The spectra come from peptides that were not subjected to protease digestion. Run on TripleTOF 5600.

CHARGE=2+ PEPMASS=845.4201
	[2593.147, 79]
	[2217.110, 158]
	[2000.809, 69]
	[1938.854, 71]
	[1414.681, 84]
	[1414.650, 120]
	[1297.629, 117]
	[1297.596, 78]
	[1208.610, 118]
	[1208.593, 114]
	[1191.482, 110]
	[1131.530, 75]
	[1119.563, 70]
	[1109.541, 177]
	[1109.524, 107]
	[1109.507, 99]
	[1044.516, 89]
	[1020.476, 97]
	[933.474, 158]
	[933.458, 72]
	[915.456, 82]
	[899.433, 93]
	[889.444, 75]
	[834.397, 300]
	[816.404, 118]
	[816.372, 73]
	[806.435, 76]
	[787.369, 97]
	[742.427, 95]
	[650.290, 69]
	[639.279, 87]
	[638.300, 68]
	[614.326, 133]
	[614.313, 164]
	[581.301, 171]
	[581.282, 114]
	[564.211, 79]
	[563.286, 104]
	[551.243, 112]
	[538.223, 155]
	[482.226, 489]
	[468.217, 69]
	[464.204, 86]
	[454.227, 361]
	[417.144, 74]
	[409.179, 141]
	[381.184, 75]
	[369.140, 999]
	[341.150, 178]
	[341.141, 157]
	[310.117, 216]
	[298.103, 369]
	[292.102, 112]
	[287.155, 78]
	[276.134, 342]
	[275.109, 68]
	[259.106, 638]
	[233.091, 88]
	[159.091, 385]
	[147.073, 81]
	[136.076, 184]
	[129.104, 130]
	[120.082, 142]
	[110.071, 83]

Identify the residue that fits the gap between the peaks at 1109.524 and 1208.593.
The interval measures 99.069 and matches valine (V), residue mass 99.068.

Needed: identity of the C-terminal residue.
A, alanine.

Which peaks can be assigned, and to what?
mz,ion
369.140,b4
482.226,b5
159.091,imm W
298.103,b3
454.227,a5
276.134,y2
136.076,imm Y
341.141,a4
1208.593,y11
1109.524,y10
563.286,b6-H2O
1414.681,b14
1297.596,b13-H2O
889.444,y8
1131.530,b11

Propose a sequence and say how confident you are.
(pyro)-QDAAIVGYKDSPSVWA (near certain, 99%)